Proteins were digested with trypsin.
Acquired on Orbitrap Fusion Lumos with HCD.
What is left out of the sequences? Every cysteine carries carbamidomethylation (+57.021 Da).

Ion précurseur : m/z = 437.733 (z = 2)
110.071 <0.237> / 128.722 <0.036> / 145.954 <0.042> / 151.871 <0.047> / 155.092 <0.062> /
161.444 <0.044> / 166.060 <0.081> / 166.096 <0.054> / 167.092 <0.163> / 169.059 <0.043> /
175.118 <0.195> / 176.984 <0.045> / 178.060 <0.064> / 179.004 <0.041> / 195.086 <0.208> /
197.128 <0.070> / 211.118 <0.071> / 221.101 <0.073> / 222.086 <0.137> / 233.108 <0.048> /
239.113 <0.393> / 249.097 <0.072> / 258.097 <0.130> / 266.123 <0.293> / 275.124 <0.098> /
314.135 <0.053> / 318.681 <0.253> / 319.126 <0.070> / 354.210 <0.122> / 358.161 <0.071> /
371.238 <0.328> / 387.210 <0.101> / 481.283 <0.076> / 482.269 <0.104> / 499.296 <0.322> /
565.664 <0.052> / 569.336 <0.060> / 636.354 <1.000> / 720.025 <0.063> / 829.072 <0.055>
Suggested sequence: THHQPVR (prob. 0.99)
Modifications: none; Calculated monoisotopic mass: 873.4569 Da; Share of listed intensity explained: 70%; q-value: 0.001; Neutral mass: 873.451 Da; Order not shown by the fragments: P5-V6
Peak labels:
636.354	y5
239.113	b2
371.238	y3
499.296	y4
266.123	int. HQ
318.681	y5(2+)
110.071	imm H
175.118	y1
354.210	y3-NH3
482.269	y4-NH3
387.210	y6(2+)
275.124	int. HH
481.283	y4-H2O
221.101	b2-H2O
211.118	a2
358.161	b3-H2O
197.128	int. PV